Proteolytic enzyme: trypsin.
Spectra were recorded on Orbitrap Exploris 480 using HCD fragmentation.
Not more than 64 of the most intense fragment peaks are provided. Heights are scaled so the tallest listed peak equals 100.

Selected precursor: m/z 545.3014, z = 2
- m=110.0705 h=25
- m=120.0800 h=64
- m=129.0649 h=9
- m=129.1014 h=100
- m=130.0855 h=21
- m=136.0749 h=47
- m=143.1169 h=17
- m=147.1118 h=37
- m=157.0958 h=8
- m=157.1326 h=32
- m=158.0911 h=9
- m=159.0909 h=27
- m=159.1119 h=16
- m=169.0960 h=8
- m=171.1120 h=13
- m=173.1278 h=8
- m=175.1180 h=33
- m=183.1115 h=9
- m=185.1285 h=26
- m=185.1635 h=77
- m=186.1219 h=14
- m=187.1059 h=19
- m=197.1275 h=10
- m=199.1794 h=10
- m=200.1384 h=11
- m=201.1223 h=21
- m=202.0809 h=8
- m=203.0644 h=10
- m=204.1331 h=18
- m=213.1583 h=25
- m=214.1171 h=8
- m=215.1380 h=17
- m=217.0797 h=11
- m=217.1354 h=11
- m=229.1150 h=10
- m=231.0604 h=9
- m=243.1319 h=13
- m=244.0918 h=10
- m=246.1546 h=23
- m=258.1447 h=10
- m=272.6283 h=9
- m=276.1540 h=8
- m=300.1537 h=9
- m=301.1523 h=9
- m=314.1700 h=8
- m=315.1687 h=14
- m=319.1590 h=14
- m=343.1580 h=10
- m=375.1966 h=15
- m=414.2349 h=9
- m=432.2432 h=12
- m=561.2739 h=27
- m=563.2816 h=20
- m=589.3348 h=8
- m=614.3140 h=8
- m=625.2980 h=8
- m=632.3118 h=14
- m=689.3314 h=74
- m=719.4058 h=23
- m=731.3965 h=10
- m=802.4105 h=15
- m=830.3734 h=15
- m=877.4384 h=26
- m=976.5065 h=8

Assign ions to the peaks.
y1 (147.1118) | y2 (204.1331) | y3 (319.1590) | y4 (432.2432) | y5 (563.2816) | y8 (877.4384) | y9 (976.5065) | b2 (213.1583) | b4 (414.2349) | y1-H2O (129.1014) | y1-NH3 (130.0855) | y2-H2O (186.1219) | y2-NH3 (187.1059) | y3-H2O (301.1523) | a2 (185.1635)

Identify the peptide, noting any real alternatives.
LVNSIMLDGK (very high, 99%)

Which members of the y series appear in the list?
y1, y2, y3, y4, y5, y8 and y9.

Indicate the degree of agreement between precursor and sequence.
Error -1.6 ppm vs. calculated m/z 545.3023.

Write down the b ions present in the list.
b2 and b4.

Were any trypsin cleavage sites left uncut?
No, none.